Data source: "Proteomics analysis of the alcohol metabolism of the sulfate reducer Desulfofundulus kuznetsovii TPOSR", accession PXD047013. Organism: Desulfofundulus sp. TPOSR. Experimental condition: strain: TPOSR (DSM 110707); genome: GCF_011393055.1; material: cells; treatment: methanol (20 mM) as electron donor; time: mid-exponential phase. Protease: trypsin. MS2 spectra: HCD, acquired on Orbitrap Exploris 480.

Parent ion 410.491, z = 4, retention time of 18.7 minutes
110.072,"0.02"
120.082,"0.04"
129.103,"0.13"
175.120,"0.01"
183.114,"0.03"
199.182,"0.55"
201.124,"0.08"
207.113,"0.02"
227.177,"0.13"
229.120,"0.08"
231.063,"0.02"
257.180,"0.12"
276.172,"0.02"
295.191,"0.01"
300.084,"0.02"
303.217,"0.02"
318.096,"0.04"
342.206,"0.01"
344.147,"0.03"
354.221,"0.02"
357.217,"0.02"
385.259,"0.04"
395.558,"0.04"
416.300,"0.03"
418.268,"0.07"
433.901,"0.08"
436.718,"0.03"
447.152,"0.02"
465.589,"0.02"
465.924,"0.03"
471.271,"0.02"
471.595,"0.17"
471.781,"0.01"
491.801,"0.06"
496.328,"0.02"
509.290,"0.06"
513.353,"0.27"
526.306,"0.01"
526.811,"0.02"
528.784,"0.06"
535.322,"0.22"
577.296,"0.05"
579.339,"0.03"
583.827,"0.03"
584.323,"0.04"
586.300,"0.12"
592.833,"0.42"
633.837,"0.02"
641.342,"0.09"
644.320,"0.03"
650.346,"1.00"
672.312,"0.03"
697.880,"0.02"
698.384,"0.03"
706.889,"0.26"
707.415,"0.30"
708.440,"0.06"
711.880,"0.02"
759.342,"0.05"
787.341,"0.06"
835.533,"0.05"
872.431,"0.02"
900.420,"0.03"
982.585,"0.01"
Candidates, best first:
1. ILLDDSFKGHPLRK - near certain, 99%
PTMs: none
Molecular formula: C75H123N21O20
Calculated monoisotopic mass: 1637.9253 Da
Explained intensity: 79%
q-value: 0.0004
Source protein: NADH-quinone oxidoreductase subunit C (SAMN02745219_02981, A0A1M6KVJ9)
Protein positions: 130-143
Precursor neutral mass: 1637.935 Da
Residues the ladder does not order: G9-H10, R13-K14
Annotated peaks:
110.072,"0.02" (imm(H))
120.082,"0.04" (imm(F))
129.103,"0.13" (y1-18)
175.120,"0.01" (?)
183.114,"0.03" (?)
199.182,"0.55" (a2)
201.124,"0.08" (int(LD-28))
207.113,"0.02" (?)
227.177,"0.13" (b2)
229.120,"0.08" (int(LD))
231.063,"0.02" (int(DD))
257.180,"0.12" (y4^2)
276.172,"0.02" (int(FK))
295.191,"0.01" (?)
300.084,"0.02" (int(DDS-18))
303.217,"0.02" (y2)
318.096,"0.04" (int(DDS))
342.206,"0.01" (int(LLD))
344.147,"0.03" (int(LDD))
354.221,"0.02" (y6^2)
357.217,"0.02" (y9^3)
385.259,"0.04" (?)
395.558,"0.04" (y10^3)
416.300,"0.03" (y3)
418.268,"0.07" (y7^2)
433.901,"0.08" (y11^3)
436.718,"0.03" (?)
447.152,"0.02" (?)
465.589,"0.02" (?)
465.924,"0.03" (?)
471.271,"0.02" (?)
471.595,"0.17" (y12^3)
471.781,"0.01" (?)
491.801,"0.06" (y8^2)
496.328,"0.02" (y4-17)
509.290,"0.06" (y13^3)
513.353,"0.27" (y4)
526.306,"0.01" (?)
526.811,"0.02" (y9-17^2)
528.784,"0.06" (?)
535.322,"0.22" (y9^2)
577.296,"0.05" (?)
579.339,"0.03" (?)
583.827,"0.03" (y10-18^2)
584.323,"0.04" (y10-17^2)
586.300,"0.12" (?)
592.833,"0.42" (y10^2)
633.837,"0.02" (?)
641.342,"0.09" (y11-18^2)
644.320,"0.03" (?)
650.346,"1.00" (y11^2)
672.312,"0.03" (?)
697.880,"0.02" (y12-18^2)
698.384,"0.03" (y12-18^2 M+1)
706.889,"0.26" (y12^2)
707.415,"0.30" (?)
708.440,"0.06" (?)
711.880,"0.02" (?)
759.342,"0.05" (?)
787.341,"0.06" (?)
835.533,"0.05" (y7)
872.431,"0.02" (?)
900.420,"0.03" (?)
982.585,"0.01" (?)